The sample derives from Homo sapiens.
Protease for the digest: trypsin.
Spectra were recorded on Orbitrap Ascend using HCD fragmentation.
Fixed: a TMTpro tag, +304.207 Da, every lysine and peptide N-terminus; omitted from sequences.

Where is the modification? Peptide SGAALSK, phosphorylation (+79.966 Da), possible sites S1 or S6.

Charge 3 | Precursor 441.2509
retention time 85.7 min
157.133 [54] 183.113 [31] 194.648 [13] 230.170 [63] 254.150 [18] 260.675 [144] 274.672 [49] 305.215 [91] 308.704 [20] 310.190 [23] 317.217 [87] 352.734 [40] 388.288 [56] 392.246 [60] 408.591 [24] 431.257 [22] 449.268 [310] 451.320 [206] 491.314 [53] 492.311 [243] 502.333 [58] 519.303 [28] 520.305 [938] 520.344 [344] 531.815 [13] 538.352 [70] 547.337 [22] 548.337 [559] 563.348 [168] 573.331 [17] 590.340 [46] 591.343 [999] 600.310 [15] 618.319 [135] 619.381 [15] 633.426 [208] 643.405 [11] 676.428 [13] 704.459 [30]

S6 is the site: SGAALS[+79.9663]K. Checked against b2+ at 449.268, b3+ at 520.305 and b4+ at 591.343: S6 fits, no fit for S1.

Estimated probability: 99%
Assignments:
m/z 591.343: b4+
m/z 520.305: b3+
m/z 520.344: y2-H3PO4+
m/z 449.268: b2+
m/z 492.311: a3+
m/z 633.426: y3-H3PO4+
m/z 451.320: y1+
m/z 563.348: a4+
m/z 260.675: y2-H3PO4++
m/z 618.319: y2+
m/z 305.215: intact tag
m/z 317.217: y3-H3PO4++
m/z 392.246: b1+
m/z 352.734: y4-H3PO4++
m/z 704.459: y4-H3PO4+
m/z 408.591: parent-H3PO4+++
m/z 431.257: b2-H2O+
m/z 573.331: b4-H2O+
m/z 600.310: y2-H2O+